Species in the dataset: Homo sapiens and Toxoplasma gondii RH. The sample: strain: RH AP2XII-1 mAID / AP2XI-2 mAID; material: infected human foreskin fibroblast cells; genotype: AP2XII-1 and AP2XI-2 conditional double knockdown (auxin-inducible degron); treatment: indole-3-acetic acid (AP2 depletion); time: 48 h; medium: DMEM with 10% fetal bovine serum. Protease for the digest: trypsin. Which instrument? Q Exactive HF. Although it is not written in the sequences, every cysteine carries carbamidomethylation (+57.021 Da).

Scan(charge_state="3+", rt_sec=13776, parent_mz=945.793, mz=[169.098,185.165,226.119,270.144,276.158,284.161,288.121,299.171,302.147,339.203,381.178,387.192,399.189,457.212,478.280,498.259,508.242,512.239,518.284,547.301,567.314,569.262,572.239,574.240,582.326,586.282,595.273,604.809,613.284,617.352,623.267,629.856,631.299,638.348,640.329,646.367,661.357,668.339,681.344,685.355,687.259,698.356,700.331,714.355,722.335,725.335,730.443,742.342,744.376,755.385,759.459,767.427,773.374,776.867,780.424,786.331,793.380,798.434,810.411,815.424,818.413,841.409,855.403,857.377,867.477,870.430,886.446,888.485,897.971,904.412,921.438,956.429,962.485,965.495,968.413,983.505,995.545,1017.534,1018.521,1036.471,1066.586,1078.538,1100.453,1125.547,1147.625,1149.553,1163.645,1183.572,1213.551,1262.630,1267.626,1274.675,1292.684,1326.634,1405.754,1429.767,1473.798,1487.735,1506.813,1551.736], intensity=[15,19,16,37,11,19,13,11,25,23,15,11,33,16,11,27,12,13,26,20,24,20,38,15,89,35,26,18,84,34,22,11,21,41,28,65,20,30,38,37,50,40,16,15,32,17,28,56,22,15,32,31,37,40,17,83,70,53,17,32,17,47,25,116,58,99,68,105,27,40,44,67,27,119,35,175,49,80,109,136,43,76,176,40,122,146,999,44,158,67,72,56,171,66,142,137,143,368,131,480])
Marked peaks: internal PAT = 270.144, internal QAV = 299.171, internal LPQ = 339.203, b(4)-H2O = 381.178, b(4) = 399.189, y(3) = 457.212, internal PATEV = 498.259, y(4)-CH4SO = 508.242, internal PQLLD = 567.314, y(4) = 572.239, b(11)^2 = 586.282, internal PATEVD = 613.284, y(5)-CH4SO = 623.267, y(5) = 687.259, y(6)-CH4SO = 722.335, b(14)^2 = 755.385, y(6) = 786.331, y(7)-CH4SO = 793.380, y(7) = 857.377, y(8)-CH4SO = 921.438, y(8)-NH3 = 968.413, y(9) = 1100.453, y(20)^2 = 1183.572, y(10) = 1213.551, y(11)-CH4SO = 1262.630, y(22)^2 = 1267.626, y(11) = 1326.634, y(13)-CH4SO = 1487.735, y(13) = 1551.736
Proposed peptide: SDVPATEVDEKLPQLLDQAVDDM[+15.9949]YK [secure]
Modified residues: oxidation on M23 | Molecular formula: C122H195N29O46S | Theoretical neutral mass: 2834.3532 Da | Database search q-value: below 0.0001 | Source protein: Serine-threonine phosophatase 2C (BN1205_023920, A0A0F7UXX2) | Observed mass: 2834.357 Da | Residues whose order the peaks leave open: S1-V3, T6-K11, P13-Q14, D17-Q18, M23-K25